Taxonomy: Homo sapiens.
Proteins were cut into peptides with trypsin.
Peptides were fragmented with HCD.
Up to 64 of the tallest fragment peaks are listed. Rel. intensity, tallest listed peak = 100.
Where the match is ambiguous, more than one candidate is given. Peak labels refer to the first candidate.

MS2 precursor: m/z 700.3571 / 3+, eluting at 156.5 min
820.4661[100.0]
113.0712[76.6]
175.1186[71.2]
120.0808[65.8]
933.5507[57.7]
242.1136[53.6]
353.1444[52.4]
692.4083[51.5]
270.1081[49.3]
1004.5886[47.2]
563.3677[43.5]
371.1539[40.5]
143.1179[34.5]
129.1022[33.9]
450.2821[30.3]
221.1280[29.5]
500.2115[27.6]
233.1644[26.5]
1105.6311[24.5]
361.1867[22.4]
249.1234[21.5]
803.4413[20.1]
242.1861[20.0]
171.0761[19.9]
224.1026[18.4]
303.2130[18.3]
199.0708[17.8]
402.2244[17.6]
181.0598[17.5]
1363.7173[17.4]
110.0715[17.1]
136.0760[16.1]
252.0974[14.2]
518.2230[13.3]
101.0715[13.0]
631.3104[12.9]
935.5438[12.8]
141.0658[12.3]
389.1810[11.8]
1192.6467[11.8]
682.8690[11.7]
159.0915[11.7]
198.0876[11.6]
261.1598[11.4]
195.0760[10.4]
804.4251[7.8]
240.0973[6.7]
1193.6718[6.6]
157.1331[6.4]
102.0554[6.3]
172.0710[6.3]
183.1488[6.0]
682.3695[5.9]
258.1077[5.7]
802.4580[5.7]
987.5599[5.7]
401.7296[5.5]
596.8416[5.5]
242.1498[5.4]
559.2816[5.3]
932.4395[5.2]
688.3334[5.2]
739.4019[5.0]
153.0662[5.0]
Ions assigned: 175.1186 y1 | 303.2130 y2 | 450.2821 y3 | 563.3677 y4 | 692.4083 y5 | 820.4661 y6 | 933.5507 y7 | 1004.5886 y8 | 1105.6311 y9 | 802.4580 y6-18 | 803.4413 y6-17 | 401.7296 y6-18(2+) | 402.2244 y6-17(2+) | 987.5599 y8-17 | 101.0715 immonium Q | 102.0554 immonium E | 120.0808 immonium F
Putative IDs:
- [+42.0106]-M[+15.9949]SATFIGNNTAIQELFKR [secure, 99%]
Molecular formula: C92H147N25O29S; Theoretical neutral mass: 2098.0517 Da; Intensity explained: 41%; Backbone bonds with an ion: 9 of 17; Source protein: Tubulin beta-8 chain (TUBB8, Q3ZCM7); Observed mass: 2098.049 Da; Order not fixed by the main ion series: M1-N9